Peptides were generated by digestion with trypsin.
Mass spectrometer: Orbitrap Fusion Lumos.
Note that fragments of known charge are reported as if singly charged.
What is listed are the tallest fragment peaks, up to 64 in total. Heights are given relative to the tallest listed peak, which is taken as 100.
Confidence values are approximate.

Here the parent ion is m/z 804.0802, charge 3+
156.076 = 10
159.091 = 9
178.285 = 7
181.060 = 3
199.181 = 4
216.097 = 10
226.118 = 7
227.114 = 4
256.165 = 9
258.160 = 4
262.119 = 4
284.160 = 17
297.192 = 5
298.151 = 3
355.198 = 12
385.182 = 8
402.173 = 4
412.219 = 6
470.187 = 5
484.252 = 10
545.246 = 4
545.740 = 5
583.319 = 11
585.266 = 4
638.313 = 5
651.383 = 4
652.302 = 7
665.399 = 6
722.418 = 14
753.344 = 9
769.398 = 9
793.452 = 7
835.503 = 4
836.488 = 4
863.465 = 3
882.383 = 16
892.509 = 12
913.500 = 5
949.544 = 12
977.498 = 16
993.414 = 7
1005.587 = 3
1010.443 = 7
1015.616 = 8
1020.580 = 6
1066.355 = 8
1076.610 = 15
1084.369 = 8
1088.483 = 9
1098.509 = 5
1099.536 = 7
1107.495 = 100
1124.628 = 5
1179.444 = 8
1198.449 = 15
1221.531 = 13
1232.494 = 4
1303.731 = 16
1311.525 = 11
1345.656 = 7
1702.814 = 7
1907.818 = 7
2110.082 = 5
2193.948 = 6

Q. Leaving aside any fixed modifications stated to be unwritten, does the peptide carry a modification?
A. Yes. To report: acetylation on the N-terminus.

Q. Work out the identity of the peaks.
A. 216.097 int SQ, 226.118 int PQ, 256.165 a3, 284.160 b3, 297.192 int PAK, 355.198 b4, 412.219 b5, 470.187 int PQED, 545.246 y9-H2O²⁺, 545.740 y9-NH3²⁺, 638.313 y5, 753.344 y6, 882.383 y7, 993.414 y8-NH3, 1010.443 y8, 1076.610 b12, 1107.495 y9, 1221.531 y10, 1303.731 b14, 1702.814 y15

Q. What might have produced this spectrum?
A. [+42.0106]-AGLAGPAKPSLALNPQEDSQFEK
Probability: 99%
Could also be: none

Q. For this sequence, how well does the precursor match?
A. The calculated m/z is 804.0798, so the error is +0.5 ppm.